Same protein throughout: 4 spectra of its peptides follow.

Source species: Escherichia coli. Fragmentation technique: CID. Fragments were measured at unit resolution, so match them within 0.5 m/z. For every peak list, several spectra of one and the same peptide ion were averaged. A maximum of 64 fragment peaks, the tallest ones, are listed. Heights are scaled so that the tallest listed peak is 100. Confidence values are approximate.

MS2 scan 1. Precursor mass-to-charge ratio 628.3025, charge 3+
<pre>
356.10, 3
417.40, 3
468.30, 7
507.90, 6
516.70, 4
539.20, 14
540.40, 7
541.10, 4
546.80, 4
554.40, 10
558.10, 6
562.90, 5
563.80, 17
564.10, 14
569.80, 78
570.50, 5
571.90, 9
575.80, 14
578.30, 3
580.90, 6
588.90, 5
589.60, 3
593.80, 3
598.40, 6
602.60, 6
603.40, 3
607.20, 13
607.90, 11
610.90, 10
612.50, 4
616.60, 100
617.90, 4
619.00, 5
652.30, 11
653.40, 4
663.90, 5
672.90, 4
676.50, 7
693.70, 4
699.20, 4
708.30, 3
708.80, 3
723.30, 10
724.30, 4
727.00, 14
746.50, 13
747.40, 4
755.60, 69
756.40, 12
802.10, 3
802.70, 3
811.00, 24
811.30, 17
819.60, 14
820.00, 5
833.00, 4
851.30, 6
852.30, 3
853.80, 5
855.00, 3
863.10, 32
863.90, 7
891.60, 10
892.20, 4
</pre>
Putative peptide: TGSQGTFHSEQAIAYGTK - 99%
Peak identities:
<pre>
356.10, 3 ?
417.40, 3 ?
468.30, 7 y(4)
507.90, 6 ?
516.70, 4 ?
539.20, 14 y(5)
540.40, 7 ?
541.10, 4 ?
546.80, 4 ?
554.40, 10 ?
558.10, 6 ?
562.90, 5 ?
563.80, 17 ?
564.10, 14 ?
569.80, 78 ?
570.50, 5 ?
571.90, 9 b(11)-H2O++
575.80, 14 y(16)+++
578.30, 3 ?
580.90, 6 ?
588.90, 5 ?
589.60, 3 ?
593.80, 3 ?
598.40, 6 ?
602.60, 6 ?
603.40, 3 ?
607.20, 13 b(12)-H2O++
607.90, 11 ?
610.90, 10 ?
612.50, 4 ?
616.60, 100 b(12)++
617.90, 4 ?
619.00, 5 ?
652.30, 11 y(6)
653.40, 4 y(6) isotope
663.90, 5 ?
672.90, 4 ?
676.50, 7 ?
693.70, 4 ?
699.20, 4 ?
708.30, 3 ?
708.80, 3 ?
723.30, 10 y(7)
724.30, 4 y(7) isotope
727.00, 14 y(13)++
746.50, 13 y(14)-H2O++
747.40, 4 ?
755.60, 69 y(14)++
756.40, 12 ?
802.10, 3 ?
802.70, 3 ?
811.00, 24 ?
811.30, 17 ?
819.60, 14 y(15)++
820.00, 5 ?
833.00, 4 ?
851.30, 6 ?
852.30, 3 ?
853.80, 5 ?
855.00, 3 ?
863.10, 32 y(16)++
863.90, 7 ?
891.60, 10 y(17)++
892.20, 4 ?
</pre>

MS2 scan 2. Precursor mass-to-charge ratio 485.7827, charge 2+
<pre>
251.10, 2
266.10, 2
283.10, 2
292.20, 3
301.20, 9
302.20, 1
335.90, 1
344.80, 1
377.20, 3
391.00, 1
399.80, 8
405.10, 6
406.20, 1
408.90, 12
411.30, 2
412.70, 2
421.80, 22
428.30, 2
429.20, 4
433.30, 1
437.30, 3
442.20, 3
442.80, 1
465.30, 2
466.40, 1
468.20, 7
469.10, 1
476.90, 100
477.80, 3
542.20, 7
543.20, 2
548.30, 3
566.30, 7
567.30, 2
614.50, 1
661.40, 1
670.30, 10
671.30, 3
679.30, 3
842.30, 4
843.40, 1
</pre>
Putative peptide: PGHIHKPGK - 99%
Peak identities:
<pre>
251.10, 2 ?
266.10, 2 ?
283.10, 2 y(3)-H2O
292.20, 3 b(3)
301.20, 9 y(3)
302.20, 1 ?
335.90, 1 ?
344.80, 1 ?
377.20, 3 a(4)
391.00, 1 ?
399.80, 8 ?
405.10, 6 b(4)
406.20, 1 b(4) isotope
408.90, 12 y(7)++
411.30, 2 y(4)-H2O
412.70, 2 ?
421.80, 22 ?
428.30, 2 ?
429.20, 4 y(4)
433.30, 1 ?
437.30, 3 y(8)++
442.20, 3 ?
442.80, 1 ?
465.30, 2 ?
466.40, 1 ?
468.20, 7 ?
469.10, 1 ?
476.90, 100 parent-H2O++
477.80, 3 ?
542.20, 7 b(5)
543.20, 2 b(5) isotope
548.30, 3 y(5)-H2O
566.30, 7 y(5)
567.30, 2 y(5) isotope
614.50, 1 ?
661.40, 1 ?
670.30, 10 b(6)
671.30, 3 b(6) isotope
679.30, 3 y(6)
842.30, 4 ?
843.40, 1 ?
</pre>

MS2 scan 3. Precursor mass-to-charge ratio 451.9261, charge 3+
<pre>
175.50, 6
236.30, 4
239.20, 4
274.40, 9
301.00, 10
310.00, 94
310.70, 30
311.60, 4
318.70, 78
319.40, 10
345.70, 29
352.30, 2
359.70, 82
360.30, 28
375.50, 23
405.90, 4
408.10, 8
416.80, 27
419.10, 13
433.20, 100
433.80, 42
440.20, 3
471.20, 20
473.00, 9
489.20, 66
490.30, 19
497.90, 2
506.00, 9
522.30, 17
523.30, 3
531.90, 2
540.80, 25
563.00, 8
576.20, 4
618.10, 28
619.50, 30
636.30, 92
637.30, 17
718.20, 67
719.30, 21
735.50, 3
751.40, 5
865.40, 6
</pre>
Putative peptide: THLGLPVFNTVR - 99%
Peak identities:
<pre>
175.50, 6 ?
236.30, 4 ?
239.20, 4 b(2)
274.40, 9 y(2)
301.00, 10 ?
310.00, 94 b(6)++
310.70, 30 ?
311.60, 4 ?
318.70, 78 y(5)++
319.40, 10 ?
345.70, 29 ?
352.30, 2 b(3)
359.70, 82 b(7)++
360.30, 28 ?
375.50, 23 ?
405.90, 4 ?
408.10, 8 ?
416.80, 27 y(7)++
419.10, 13 ?
433.20, 100 b(8)++
433.80, 42 ?
440.20, 3 ?
471.20, 20 y(4)-H2O
473.00, 9 ?
489.20, 66 y(4)
490.30, 19 ?
497.90, 2 ?
506.00, 9 ?
522.30, 17 b(5)
523.30, 3 b(5) isotope
531.90, 2 b(10)-H2O++
540.80, 25 b(10)++
563.00, 8 ?
576.20, 4 ?
618.10, 28 ?
619.50, 30 b(6)
636.30, 92 y(5)
637.30, 17 y(5) isotope
718.20, 67 b(7)
719.30, 21 b(7) isotope
735.50, 3 y(6)
751.40, 5 ?
865.40, 6 b(8)
</pre>

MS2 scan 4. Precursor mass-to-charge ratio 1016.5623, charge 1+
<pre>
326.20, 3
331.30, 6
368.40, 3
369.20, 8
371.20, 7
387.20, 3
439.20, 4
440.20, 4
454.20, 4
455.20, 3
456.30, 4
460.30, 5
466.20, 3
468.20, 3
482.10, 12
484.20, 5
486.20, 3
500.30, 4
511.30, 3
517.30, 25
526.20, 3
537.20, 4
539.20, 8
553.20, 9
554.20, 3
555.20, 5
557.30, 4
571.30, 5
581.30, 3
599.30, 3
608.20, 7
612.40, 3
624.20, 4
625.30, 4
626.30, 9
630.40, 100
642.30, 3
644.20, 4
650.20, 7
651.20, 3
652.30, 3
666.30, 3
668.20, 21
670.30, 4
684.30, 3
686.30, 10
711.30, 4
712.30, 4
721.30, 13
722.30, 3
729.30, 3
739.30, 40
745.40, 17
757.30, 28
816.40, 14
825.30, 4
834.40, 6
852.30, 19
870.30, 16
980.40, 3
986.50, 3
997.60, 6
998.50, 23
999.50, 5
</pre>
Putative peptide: SLADIGEALK - 99%
Peak identities:
<pre>
326.20, 3 ?
331.30, 6 ?
368.40, 3 ?
369.20, 8 ?
371.20, 7 ?
387.20, 3 ?
439.20, 4 ?
440.20, 4 ?
454.20, 4 ?
455.20, 3 ?
456.30, 4 ?
460.30, 5 ?
466.20, 3 ?
468.20, 3 ?
482.10, 12 b(5)-H2O
484.20, 5 ?
486.20, 3 ?
500.30, 4 ?
511.30, 3 ?
517.30, 25 y(5)
526.20, 3 ?
537.20, 4 ?
539.20, 8 b(6)-H2O
553.20, 9 ?
554.20, 3 ?
555.20, 5 ?
557.30, 4 ?
571.30, 5 ?
581.30, 3 ?
599.30, 3 ?
608.20, 7 ?
612.40, 3 ?
624.20, 4 ?
625.30, 4 ?
626.30, 9 ?
630.40, 100 y(6)
642.30, 3 ?
644.20, 4 ?
650.20, 7 ?
651.20, 3 ?
652.30, 3 ?
666.30, 3 ?
668.20, 21 b(7)-H2O
670.30, 4 ?
684.30, 3 ?
686.30, 10 b(7)
711.30, 4 ?
712.30, 4 ?
721.30, 13 ?
722.30, 3 ?
729.30, 3 ?
739.30, 40 b(8)-H2O
745.40, 17 y(7)
757.30, 28 b(8)
816.40, 14 y(8)
825.30, 4 ?
834.40, 6 ?
852.30, 19 b(9)-H2O
870.30, 16 b(9)
980.40, 3 ?
986.50, 3 ?
997.60, 6 ?
998.50, 23 parent-H2O
999.50, 5 ?
</pre>

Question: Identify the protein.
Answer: Succinate--CoA ligase [ADP-forming] subunit alpha (sucD, P0AGE9).

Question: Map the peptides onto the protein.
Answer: TGSQGTFHSEQAIAYGTK (17-34), THLGLPVFNTVR (47-58), PGHIHKPGK (139-147), SLADIGEALK (276-285).

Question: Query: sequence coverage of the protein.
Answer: 49 of 289 residues, which is 17%.